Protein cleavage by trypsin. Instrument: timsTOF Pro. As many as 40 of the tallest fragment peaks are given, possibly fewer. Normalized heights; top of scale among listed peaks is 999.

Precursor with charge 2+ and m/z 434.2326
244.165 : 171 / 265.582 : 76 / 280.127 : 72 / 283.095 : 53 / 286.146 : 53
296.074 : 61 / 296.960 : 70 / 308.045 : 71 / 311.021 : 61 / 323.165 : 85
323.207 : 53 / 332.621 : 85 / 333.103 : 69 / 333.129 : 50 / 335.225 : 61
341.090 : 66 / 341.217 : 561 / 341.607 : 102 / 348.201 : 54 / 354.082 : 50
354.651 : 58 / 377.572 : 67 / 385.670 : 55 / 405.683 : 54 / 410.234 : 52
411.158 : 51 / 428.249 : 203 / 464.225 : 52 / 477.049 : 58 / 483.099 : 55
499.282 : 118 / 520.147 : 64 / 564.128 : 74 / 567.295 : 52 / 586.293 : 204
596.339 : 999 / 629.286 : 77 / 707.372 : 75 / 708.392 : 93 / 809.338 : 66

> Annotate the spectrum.
| m/z | ion |
|---|---|
| 596.339 | y6 |
| 341.217 | y3 |
| 428.249 | y4 |
| 244.165 | y2 |
| 499.282 | y5 |
| 707.372 | y7-H2O |
| 323.207 | y3-H2O |
| 410.234 | y4-H2O |

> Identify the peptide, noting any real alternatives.
AAEPASPPK - 99%

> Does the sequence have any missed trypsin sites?
None were missed.

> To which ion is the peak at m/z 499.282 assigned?
m/z 499.282 represents y5, namely the last 5 residues (ASPPK), charge 1+.

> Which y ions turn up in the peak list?
y2, y3, y4, y5 and y6.

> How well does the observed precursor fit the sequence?
The deviation from the calculated m/z of 434.2322 is +1.0 ppm.